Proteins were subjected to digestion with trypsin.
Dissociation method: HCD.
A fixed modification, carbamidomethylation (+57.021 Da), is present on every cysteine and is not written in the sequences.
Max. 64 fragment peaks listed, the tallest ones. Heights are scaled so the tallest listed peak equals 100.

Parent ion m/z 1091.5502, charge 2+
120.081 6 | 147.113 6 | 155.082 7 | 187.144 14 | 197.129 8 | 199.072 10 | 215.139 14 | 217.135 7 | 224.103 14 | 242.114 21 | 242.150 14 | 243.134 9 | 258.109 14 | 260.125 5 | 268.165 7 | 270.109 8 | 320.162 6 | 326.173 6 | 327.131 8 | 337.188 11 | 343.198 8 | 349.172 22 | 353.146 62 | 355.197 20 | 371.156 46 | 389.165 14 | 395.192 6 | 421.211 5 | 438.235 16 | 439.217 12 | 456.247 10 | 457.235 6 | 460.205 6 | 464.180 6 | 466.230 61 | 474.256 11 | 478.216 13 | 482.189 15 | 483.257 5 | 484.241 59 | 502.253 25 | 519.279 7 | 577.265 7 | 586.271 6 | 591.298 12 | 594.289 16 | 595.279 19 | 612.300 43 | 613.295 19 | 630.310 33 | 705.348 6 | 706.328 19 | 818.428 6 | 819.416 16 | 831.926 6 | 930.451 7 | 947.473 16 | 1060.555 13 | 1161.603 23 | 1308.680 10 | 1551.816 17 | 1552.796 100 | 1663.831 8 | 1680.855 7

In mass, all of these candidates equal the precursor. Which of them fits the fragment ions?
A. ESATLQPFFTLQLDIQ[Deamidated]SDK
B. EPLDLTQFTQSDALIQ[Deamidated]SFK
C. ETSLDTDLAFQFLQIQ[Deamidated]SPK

A

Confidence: 99%
Fragment matches: 147.113: y1 | 349.172: y3 | 478.216: y4 | 591.298: y5 | 706.328: y6 | 819.416: y7 | 947.473: y8 | 1060.555: y9 | 1161.603: y10 | 1308.680: y11 | 1552.796: y13 | 1680.855: y14 | 389.165: b4 | 502.253: b5 | 630.310: b6 | 460.205: y4-H2O | 930.451: y8-NH3 | 1663.831: y14-NH3 | 831.926: y14-H2O^2+ | 199.072: b2-H2O | 270.109: b3-H2O | 371.156: b4-H2O | 484.241: b5-H2O | 612.300: b6-H2O | 260.125: a3 | 474.256: a5 | 187.144: internal-TL-CO | 197.129: internal-TL-H2O | 215.139: internal-TL | 242.150: internal-LQ | 243.134: internal-IQ[Deamidated] | 343.198: internal-TLQ | 120.081: Imm-F